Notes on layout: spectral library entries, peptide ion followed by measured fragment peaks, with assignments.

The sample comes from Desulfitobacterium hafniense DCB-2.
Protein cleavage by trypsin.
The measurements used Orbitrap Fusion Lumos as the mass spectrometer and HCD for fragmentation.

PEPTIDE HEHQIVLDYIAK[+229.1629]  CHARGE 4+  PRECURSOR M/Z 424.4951
-----
  107.050[3]
  110.072[5] [H immonium]
  116.072[4]
  120.082[16]
  136.077[29] [Y immonium]
  157.051[7]
  157.098[38]
  167.083[3]
  173.151[3]
  175.120[3]
  178.251[5]
  185.094[12]
  195.001[6]
  222.960[9]
  230.172[43] [cleaved tag]
  235.136[3]
  238.971[7]
  247.199[12]
  249.101[4] [b2-H2O]
  263.142[4]
  266.619[10] [b4++]
  267.023[12]
  269.002[12]
  273.150[4]
  273.214[3]
  278.178[7]
  280.725[3]
  282.111[8]
  282.154[4]
  287.013[13]
  292.963[3]
  294.220[5]
  295.661[7]
  300.122[10]
  300.993[3]
  301.210[5]
  302.087[4]
  304.927[4]
  305.198[5]
  307.192[3]
  307.205[25]
  309.164[8]
  310.975[3]
  311.013[4]
  313.246[3]
  318.943[11]
  323.162[6] [b5++]
  329.692[7]
  331.020[4]
  332.959[22]
  336.953[4]
  343.689[3]
  352.203[10]
  354.259[7]
  358.698[4]
  364.985[9]
  365.211[32]
  368.256[8]
  372.283[4]
  372.695[5] [b6++]
  374.216[11]
  376.279[56] [y1]
  377.209[4]
  380.217[4]
  386.161[5] [b3-H2O]
  386.263[4]
  386.714[11]
  387.722[5]
  396.975[3]
  400.279[5]
  400.711[7]
  404.172[4] [b3]
  408.905[3]
  409.717[4]
  410.802[6]
  414.294[4]
  427.255[3]
  447.317[51] [y2]
  457.302[4]
  487.312[4]
  489.365[3]
  504.340[3]
  513.364[3]
  530.353[3]
  531.302[5]
  532.230[9] [b4]
  548.366[21]
  549.369[38]
  584.401[5]
  589.305[3]
  630.397[3]
  645.316[8] [b5]
  646.385[4]
  663.393[14]
  664.396[44]
  733.417[15]
  750.426[23]
  751.429[100]
  761.413[7]
  972.498[4] [b8]
-----
Est. probability: 0.99

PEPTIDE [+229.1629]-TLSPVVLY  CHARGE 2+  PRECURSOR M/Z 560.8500
-----
  116.071[1]
  120.082[5]
  136.077[13] [Y immonium]
  165.056[6]
  169.135[3] [int(PV-CO)]
  171.114[1]
  173.093[9]
  173.151[1]
  175.120[3]
  176.161[2]
  178.250[11]
  178.257[4]
  182.082[13] [y1]
  185.166[7] [int(VL-CO)]
  187.109[1]
  197.130[3] [int(PV)]
  198.077[2]
  213.161[1] [int(VL)]
  214.344[1]
  219.150[1]
  230.172[21] [cleaved tag]
  230.180[2]
  248.645[2]
  249.162[1]
  257.167[3]
  273.167[1]
  274.642[1]
  285.181[1]
  291.697[2]
  292.118[1]
  295.167[10] [y2]
  300.702[2]
  302.214[1]
  303.225[3] [a1]
  305.694[3]
  313.209[1]
  314.208[1]
  314.699[3]
  315.262[2]
  320.163[1]
  331.221[15] [b1]
  340.165[2]
  343.257[3]
  344.216[1]
  359.216[1]
  376.279[6]
  400.280[2]
  416.310[5] [a2]
  426.294[2] [b2-H2O]
  443.285[2]
  444.306[18] [b2]
  473.333[1]
  485.333[1]
  495.978[1]
  501.328[2]
  503.343[5] [a3]
  513.328[28] [b3-H2O]
  531.338[64] [b3]
  548.279[5]
  554.197[1]
  557.330[6]
  566.391[9]
  566.814[6]
  583.420[2]
  598.383[4]
  600.398[2] [a4]
  610.381[6] [b4-H2O]
  611.413[2]
  628.393[4] [b4]
  642.420[2]
  670.414[2]
  671.416[4]
  681.456[1]
  699.466[34] [a5]
  726.479[2]
  727.461[100] [b5]
  727.513[2]
  744.448[1]
  783.498[1]
  784.500[3]
  798.535[14] [a6]
  819.530[1]
  826.530[31] [b6]
  891.565[1]
  962.609[1]
  963.605[2]
  965.616[2]
  966.615[2]
-----
Est. probability: 0.99

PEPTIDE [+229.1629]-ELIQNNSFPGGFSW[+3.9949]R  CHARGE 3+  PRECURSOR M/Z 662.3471
-----
  100.537[3]
  101.072[5] [Q immonium]
  106.340[3]
  107.513[3]
  108.109[3]
  108.405[3]
  112.083[3]
  113.669[3]
  113.756[3]
  113.842[3]
  115.645[3]
  116.072[11]
  119.648[3]
  120.079[5]
  120.082[57] [F immonium]
  123.041[3]
  135.104[4]
  143.119[4]
  146.061[4]
  146.083[4]
  155.083[6] [int(PG)]
  156.714[4]
  174.057[7]
  174.089[4] [int(NS-CO)]
  175.120[22] [y1]
  178.248[17]
  178.255[50]
  184.074[7] [int(NS-H2O)]
  202.084[8] [int(NS)]
  207.098[4]
  212.105[11] [int(PGG)]
  219.135[5]
  226.085[10]
  229.095[5] [int(NN)]
  230.172[47] [cleaved tag]
  246.266[5]
  263.109[8]
  278.116[5] [int(SW[+3.9949])]
  280.646[6]
  298.118[5]
  301.209[5]
  315.169[7]
  329.241[5]
  331.179[12]
  331.221[10] [a1]
  340.127[4]
  343.257[8]
  348.170[9] [y2-NH3]
  359.175[7] [int(FPGG)]
  359.217[27] [b1]
  365.197[5] [y2]
  367.163[4]
  371.969[5]
  376.280[20]
  399.814[5]
  400.279[6]
  405.701[8] [y7++]
  406.204[10]
  428.197[7]
  444.307[19] [a2]
  452.229[10] [y3]
  465.716[5]
  472.301[64] [b2]
  490.323[8]
  514.789[6]
  557.391[17] [a3]
  558.351[7]
  585.387[61] [b3]
  636.327[6]
  637.395[7]
  652.431[7]
  656.320[14] [y5]
  672.419[9]
  699.424[6]
  707.363[6]
  713.343[47] [y6]
  713.446[35] [b4]
  793.372[13] [y7-NH3]
  810.396[100] [y7]
  820.445[6]
  822.452[6]
  827.491[20] [b5]
  920.912[5]
  941.534[12] [b6]
  957.466[11] [y8]
  1000.559[5]
  1009.596[7]
  1010.554[15] [b7-H2O]
  1028.566[8] [b7]
  1044.498[9] [y9]
  1075.284[5]
  1122.683[8]
  1130.613[6]
  1562.100[6]
  1709.254[5]
-----
Est. probability: 0.90

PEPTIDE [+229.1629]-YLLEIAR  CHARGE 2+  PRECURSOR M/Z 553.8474
-----
  101.072[4]
  102.056[6] [E immonium]
  115.088[5]
  116.072[10]
  120.082[21]
  136.077[23] [Y immonium]
  146.082[5]
  157.099[6]
  158.094[14] [y1-NH3]
  167.083[5]
  173.151[5]
  175.121[56] [y1]
  176.161[10]
  178.252[60]
  183.151[18]
  186.155[4]
  188.162[7]
  211.146[7]
  215.141[4]
  227.177[8]
  229.132[11] [y2-NH3]
  230.172[100] [cleaved tag]
  238.121[4]
  243.136[5]
  244.095[4]
  248.645[15]
  260.207[4]
  270.184[7]
  273.215[11]
  280.168[14]
  301.210[30]
  313.210[5]
  315.262[5]
  329.242[12]
  342.217[5] [y3-NH3]
  343.258[10]
  344.217[5]
  345.201[7]
  356.221[6] [int(LLE)]
  359.243[21] [y3]
  361.243[5]
  365.242[8] [a1]
  365.954[4]
  372.247[6]
  376.280[38]
  386.300[13]
  393.237[20] [b1]
  396.730[12]
  405.242[5]
  414.250[5]
  414.296[38]
  414.684[6]
  444.308[5]
  451.030[4]
  460.738[6]
  473.333[14]
  478.330[4] [a2]
  488.288[6] [y4]
  496.284[8]
  500.308[6]
  506.323[32] [b2]
  510.273[4]
  514.322[7]
  517.303[4]
  527.380[22]
  544.407[5]
  548.279[9]
  563.328[4]
  564.995[4]
  601.372[6] [y5]
  613.394[7]
  619.408[25] [b3]
  630.386[6]
  642.409[47]
  649.362[4]
  677.386[4]
  713.466[6]
  714.458[12] [y6]
  720.458[9] [a4]
  735.335[5]
  742.473[6]
  748.451[62] [b4]
  761.440[4]
  765.477[4]
  770.467[14]
  810.461[5]
  827.275[4]
  827.489[23]
  833.538[4] [a5]
  861.535[11] [b5]
  877.520[13]
  931.656[4]
  932.586[4]
  937.793[4]
  948.559[27]
  949.559[34]
  951.571[24]
  952.569[25]
  999.619[4]
  1025.303[4]
-----
Est. probability: 0.99

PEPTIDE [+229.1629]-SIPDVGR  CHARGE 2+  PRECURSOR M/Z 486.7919
-----
  102.056[3]
  110.072[34]
  112.088[6] [R-NH3 immonium]
  115.088[4]
  116.072[7]
  120.082[6]
  136.077[5]
  141.104[3]
  156.078[3]
  158.094[19] [y1-NH3]
  172.110[5]
  173.094[2]
  173.151[4]
  175.121[52] [y1]
  176.161[4]
  178.254[8]
  183.151[3]
  185.094[3] [int(PD-CO)]
  186.155[4]
  188.161[6]
  199.110[4]
  202.111[10]
  213.089[17] [int(PD)]
  214.111[2]
  215.116[16] [y2-NH3]
  227.105[3]
  229.169[2]
  230.116[2]
  230.172[58] [cleaved tag]
  232.143[6] [y2]
  234.137[4]
  235.121[4]
  247.132[14]
  247.199[4]
  248.646[3]
  258.101[37]
  273.215[7]
  275.128[43]
  287.194[4]
  288.148[3]
  289.210[10] [a1]
  299.195[2]
  301.210[3]
  312.158[9] [int(PDV)]
  314.185[9] [y3-NH3]
  317.205[41] [b1]
  326.174[2] [int(IPD)]
  330.237[6]
  331.212[100] [y3]
  332.138[14]
  345.201[2]
  350.149[7]
  358.232[6]
  359.216[6]
  376.280[24]
  383.230[3]
  386.207[3]
  388.243[5]
  400.280[2]
  402.295[19] [a2]
  412.280[5] [b2-H2O]
  415.765[2]
  416.274[3]
  429.213[3] [y4-NH3]
  430.291[41] [b2]
  433.301[5]
  442.255[2]
  459.279[2]
  459.298[4]
  483.261[3]
  489.364[8]
  501.319[6]
  506.253[9]
  509.240[2]
  526.267[8] [y5-NH3]
  528.303[2]
  529.323[3]
  543.293[18] [y5]
  546.316[3]
  556.325[3]
  558.343[2]
  561.328[3]
  570.386[6]
  578.357[3]
  586.418[9]
  589.320[3]
  603.336[2]
  625.327[4]
  642.372[79] [b4]
  653.322[3]
  656.378[4] [y6]
  713.446[3] [a5]
  741.441[5] [b5]
  743.410[8]
  797.428[3]
  798.462[3] [b6]
  800.434[3]
  814.448[25]
  815.448[26]
  817.458[16]
-----
Est. probability: 0.95